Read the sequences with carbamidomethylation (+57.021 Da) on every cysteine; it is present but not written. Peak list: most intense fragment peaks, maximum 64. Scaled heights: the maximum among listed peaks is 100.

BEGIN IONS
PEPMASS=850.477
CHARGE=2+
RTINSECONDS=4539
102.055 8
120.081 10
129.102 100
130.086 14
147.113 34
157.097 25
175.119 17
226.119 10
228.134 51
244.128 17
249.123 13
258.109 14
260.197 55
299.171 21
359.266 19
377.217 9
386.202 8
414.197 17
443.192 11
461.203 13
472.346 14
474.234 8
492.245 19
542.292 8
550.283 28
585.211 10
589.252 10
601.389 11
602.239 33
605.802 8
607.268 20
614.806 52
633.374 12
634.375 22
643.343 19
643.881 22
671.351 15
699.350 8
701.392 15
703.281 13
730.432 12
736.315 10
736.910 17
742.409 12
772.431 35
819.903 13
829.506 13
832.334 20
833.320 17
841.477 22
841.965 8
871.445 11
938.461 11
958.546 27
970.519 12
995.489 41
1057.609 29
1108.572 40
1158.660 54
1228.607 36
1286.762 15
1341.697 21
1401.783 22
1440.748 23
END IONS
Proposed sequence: GVAADKTVEVEELVIK
Est. probability: 0.99
Modifications: none; Chemical formula: C75H130N18O26; Calculated mass: 1698.9404 Da; Matched intensity: 71%; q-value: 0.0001
Peak assignments:
- a2, 129.102
- y2, 260.197
- y10, 1158.660
- b12^2, 614.806
- b3, 228.134
- b12, 1228.607
- y14^2, 772.431
- y1, 147.113
- y9, 1057.609
- b11^2, 550.283
- y8, 958.546
- b2, 157.097
- b14, 1440.748
- parent-H2O^2, 841.477
- y11^2, 643.881
- y12, 1401.783
- b13, 1341.697
- b4, 299.171
- b7, 643.343
- y3, 359.266
- int(DK), 244.128
- y13^2, 736.910
- b5, 414.197
- y11, 1286.762
- b13^2, 671.351
- y12^2, 701.392
- int(AAD), 258.109
- y1-NH3, 130.086
- y4, 472.346
- y7, 829.506
- b8, 742.409
- y6, 730.432
- b10, 970.519
- b9, 871.445
- y5, 601.389
- b12-H2O^2, 605.802
- parent-NH3^2, 841.965
- b6, 542.292
- a5, 386.202
- imm. E, 102.055

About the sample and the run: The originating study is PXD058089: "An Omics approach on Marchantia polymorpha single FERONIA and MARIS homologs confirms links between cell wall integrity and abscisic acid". Origin (species): Marchantia polymorpha. Recorded for this sample: run type: fraction series; material: thallus with rhizoids; pooled conditions: Tak-1, Tak-2, Mpfer-1, Mpmri-1; extract: strong cation exchange fractionation; fraction: SCX fraction 7. For digestion, trypsin was used. Fragmentation: HCD; instrument: Q Exactive Plus.